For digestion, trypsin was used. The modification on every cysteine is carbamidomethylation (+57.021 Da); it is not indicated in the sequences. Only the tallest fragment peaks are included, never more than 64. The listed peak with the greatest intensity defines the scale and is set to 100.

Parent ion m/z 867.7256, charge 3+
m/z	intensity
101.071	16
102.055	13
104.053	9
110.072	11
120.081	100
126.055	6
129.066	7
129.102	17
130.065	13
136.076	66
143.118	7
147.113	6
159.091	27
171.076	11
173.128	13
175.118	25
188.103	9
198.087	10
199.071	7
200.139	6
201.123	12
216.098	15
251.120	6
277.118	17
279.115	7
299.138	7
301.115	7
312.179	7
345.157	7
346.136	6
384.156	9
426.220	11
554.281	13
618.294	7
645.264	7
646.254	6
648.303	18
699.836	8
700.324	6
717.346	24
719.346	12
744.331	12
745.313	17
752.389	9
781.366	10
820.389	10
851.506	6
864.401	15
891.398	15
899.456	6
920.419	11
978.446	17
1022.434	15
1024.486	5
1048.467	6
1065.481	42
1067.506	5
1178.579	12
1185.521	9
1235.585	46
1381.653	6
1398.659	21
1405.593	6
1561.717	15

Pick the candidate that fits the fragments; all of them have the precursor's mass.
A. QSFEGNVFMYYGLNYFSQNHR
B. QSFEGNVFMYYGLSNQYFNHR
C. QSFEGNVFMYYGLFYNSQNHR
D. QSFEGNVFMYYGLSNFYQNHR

Choose D, QSFEGNVFMYYGLSNFYQNHR. A count of matched b and y ions gives 14 for A, 15 for B, 14 for C and 17 for D.

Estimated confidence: 0.99
Peaks accounted for: 101.071 a1; 102.055 imm E; 104.053 imm M; 110.072 imm H; 120.081 imm F; 136.076 imm Y; 173.128 LS-CO internal; 175.118 y1; 188.103 a2; 198.087 b2-H2O; 199.071 b2-NH3; 201.123 LS internal; 216.098 b2; 251.120 FM-CO internal; 277.118 FE internal; 279.115 FM internal; 301.115 EGN internal; 312.179 y2; 345.157 b3-H2O; 346.136 b3-NH3; 384.156 YYG internal; 426.220 y3; 554.281 y4; 618.294 y10++; 645.264 b6-H2O; 646.254 b6-NH3; 699.836 y11++; 700.324 y5-NH3; 717.346 y5; 744.331 b7-H2O; 745.313 b7-NH3; 781.366 y12++; 864.401 y6; 891.398 b8-H2O; 920.419 y14++; 978.446 y7; 1022.434 b9-H2O; 1048.467 y8-NH3; 1065.481 y8; 1178.579 y9; 1185.521 b10-H2O; 1235.585 y10; 1381.653 y11-NH3; 1398.659 y11; 1405.593 b12-H2O; 1561.717 y12